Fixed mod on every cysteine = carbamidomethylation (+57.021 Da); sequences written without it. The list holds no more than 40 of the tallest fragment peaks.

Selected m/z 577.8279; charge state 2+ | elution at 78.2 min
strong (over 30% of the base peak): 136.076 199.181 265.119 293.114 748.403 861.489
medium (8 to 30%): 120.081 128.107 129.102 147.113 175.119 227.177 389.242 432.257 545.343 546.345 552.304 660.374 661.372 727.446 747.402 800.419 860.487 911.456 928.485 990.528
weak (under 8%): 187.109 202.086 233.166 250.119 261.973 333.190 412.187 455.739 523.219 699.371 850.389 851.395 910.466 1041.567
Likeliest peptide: IIQTFYLEK
P(correct): 99%
Runners-up: none found
Modifications: none
Molecular formula: C56H87N11O15
Calculated mass: 1153.6383 Da
Error: +2.5 ppm
Intensity explained: 58%
Bonds covered: 7 of 8
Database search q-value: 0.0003
Source protein: Peptidoglycan recognition protein (A0A8R2QVR9)
Species: Bombyx mori
Measured neutral mass: 1153.641 Da
Fragment assignments: 120.081 = imm(F), 129.102 = y1-H2O, 136.076 = imm(Y), 147.113 = y1, 199.181 = a2, 227.177 = b2, 389.242 = y3, 412.187 = internal TFY, 455.739 = y7-H2O²⁺, 552.304 = y4, 699.371 = y5, 748.403 = b6-H2O, 800.419 = y6, 861.489 = b7-H2O, 910.466 = y7-H2O, 911.456 = y7-NH3, 928.485 = y7, 990.528 = b8-H2O, 1041.567 = y8

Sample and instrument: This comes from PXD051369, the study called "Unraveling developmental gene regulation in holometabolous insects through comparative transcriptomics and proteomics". The sample originates from Bombyx mori. Experimental condition: material: whole animal; time: pupa, day 3 post-pupation; stage: pupa. enzyme=trypsin. Mass spectrometer: Orbitrap Exploris 480. Fragmentation method: HCD.